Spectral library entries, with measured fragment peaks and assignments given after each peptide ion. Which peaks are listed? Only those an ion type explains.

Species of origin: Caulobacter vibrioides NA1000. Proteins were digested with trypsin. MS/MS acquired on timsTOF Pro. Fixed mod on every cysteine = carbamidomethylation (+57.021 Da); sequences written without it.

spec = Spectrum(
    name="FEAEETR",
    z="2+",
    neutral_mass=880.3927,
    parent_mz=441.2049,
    data={734.334: (36, "y6"), 716.318: (13, "y6-H2O"), 605.288: (100, "y5"), 588.264: (3, "y5-NH3"), 587.275: (4, "y5-H2O"), 534.250: (20, "y4"), 516.237: (4, "y4-H2O"), 405.212: (15, "y3"), 388.182: (2, "y3-NH3"), 387.196: (1, "y3-H2O"), 360.138: (1, "EET internal"), 348.155: (4, "b3"), 277.117: (9, "b2"), 276.168: (16, "y2"), 259.140: (3, "y2-NH3"), 249.123: (9, "a2"), 201.087: (2, "EA internal")}
)
Confidence in the match: secure

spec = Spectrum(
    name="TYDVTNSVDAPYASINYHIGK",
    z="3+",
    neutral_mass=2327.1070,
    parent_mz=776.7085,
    data={2063.995: (75, "y19"), 1849.915: (100, "y17"), 1832.889: (16, "y17-NH3"), 1748.850: (66, "y16"), 1262.655: (22, "y11"), 1049.454: (10, "b10-NH3"), 1002.541: (8, "y9"), 931.503: (45, "y8"), 925.461: (51, "y17 2+"), 880.414: (7, "b8"), 770.706: (8, "p-H2O 3+"), 731.381: (24, "y6"), 632.330: (49, "y11 2+ 13C"), 631.827: (33, "y11 2+"), 617.352: (15, "y5"), 580.262: (13, "b5"), 552.267: (8, "a5"), 479.218: (7, "b4"), 454.279: (13, "y4"), 380.145: (96, "b3"), 316.152: (7, "DVT internal"), 265.117: (15, "b2"), 237.121: (45, "a2")}
)
Confidence in the match: secure